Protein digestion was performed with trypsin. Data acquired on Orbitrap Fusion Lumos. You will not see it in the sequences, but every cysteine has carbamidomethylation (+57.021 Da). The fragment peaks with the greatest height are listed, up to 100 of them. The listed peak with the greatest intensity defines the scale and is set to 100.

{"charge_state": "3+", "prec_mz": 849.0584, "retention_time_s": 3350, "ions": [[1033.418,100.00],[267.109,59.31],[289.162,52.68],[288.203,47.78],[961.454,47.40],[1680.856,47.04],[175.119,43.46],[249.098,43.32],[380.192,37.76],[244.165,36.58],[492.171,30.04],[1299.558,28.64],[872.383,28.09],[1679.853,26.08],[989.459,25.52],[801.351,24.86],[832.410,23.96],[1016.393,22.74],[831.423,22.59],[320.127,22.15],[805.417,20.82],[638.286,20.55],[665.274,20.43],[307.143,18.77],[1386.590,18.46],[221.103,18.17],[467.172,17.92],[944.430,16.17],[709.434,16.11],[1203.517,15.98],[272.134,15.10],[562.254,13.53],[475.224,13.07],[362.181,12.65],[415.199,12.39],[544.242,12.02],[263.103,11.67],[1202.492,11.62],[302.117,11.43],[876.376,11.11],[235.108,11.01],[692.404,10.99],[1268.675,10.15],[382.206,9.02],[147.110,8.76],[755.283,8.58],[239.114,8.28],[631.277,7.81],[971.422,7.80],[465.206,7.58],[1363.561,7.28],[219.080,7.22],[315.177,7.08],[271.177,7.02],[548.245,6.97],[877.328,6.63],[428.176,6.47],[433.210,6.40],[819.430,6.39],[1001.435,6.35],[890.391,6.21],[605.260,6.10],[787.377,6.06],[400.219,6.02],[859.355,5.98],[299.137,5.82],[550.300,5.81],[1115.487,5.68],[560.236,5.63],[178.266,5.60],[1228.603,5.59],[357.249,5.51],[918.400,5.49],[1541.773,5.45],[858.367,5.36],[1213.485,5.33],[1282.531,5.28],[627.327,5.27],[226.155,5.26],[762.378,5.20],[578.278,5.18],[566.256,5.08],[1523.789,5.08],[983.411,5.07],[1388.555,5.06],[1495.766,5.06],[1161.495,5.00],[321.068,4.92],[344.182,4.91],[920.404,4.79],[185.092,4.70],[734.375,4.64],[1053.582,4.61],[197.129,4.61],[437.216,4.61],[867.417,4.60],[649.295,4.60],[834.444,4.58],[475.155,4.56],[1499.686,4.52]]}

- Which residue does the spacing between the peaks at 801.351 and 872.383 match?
  The difference is 71.032, which corresponds to alanine (A), residue mass 71.037.

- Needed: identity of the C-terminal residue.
  The residue is arginine (R).

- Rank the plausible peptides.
  EHLPTEHTTLSPSNEAYYADNR
Confidence in the match: confident

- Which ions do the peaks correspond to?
  175.119 (y1+) | 239.114 (a2+) | 249.098 (b2-H2O+) | 267.109 (b2+) | 272.134 (y2-NH3+) | 289.162 (y2+) | 299.137 (int PSN) | 362.181 (b3-H2O+) | 380.192 (b3+) | 428.176 (int PSNE) | 465.206 (int PTEH) | 475.224 (y4+) | 566.256 (int PTEHT) | 638.286 (y5+) | 801.351 (y6+) | 872.383 (y7+) | 983.411 (y8-H2O+) | 1001.435 (y8+) | 1228.603 (b11-H2O+) | 1282.531 (y11-NH3+) | 1299.558 (y11+) | 1386.590 (y12+) | 1499.686 (y13+)

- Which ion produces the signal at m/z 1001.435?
  At m/z 1001.435 the ion is y8+, which denotes the last 8 residues (EAYYADNR), charge 1+.

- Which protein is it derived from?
  Mn2+ and fe2+ transporter of the nramp family (g.33701, A0A1B6FHR4, Cuerna arida), residues 43 to 64 (other genes whose proteins hold it: 3).

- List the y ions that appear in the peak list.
  y1, y2, y4, y5, y6, y7, y8, y11, y12 and y13.

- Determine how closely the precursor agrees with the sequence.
  The m/z calculates to 849.0578, so the error is +0.7 ppm.